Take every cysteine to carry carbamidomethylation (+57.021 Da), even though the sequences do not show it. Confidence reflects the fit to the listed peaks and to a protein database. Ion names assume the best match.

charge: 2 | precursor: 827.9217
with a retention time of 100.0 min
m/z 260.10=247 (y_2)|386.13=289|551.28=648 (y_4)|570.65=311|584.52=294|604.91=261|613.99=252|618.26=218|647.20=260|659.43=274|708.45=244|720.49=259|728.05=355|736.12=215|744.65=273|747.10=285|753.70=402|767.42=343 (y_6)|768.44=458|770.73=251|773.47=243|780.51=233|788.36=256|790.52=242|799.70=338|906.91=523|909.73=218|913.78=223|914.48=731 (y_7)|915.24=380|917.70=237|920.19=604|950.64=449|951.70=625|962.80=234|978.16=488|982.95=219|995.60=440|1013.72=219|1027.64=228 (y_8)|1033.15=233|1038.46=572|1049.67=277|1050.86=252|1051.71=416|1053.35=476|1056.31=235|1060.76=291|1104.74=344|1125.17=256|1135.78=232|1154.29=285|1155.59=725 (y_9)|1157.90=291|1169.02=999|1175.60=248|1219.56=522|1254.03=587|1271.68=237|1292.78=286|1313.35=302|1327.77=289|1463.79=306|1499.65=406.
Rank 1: VEGVDQLFTDYQIK (confidence 70%)
Observed mass: 1653.829 Da

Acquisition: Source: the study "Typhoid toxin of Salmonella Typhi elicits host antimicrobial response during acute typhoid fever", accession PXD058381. The sample derives from Homo sapiens. Protein digestion was performed with trypsin. Which instrument and fragmentation? LTQ Orbitrap Elite and CID. Fragment m/z values are accurate only to about 0.5.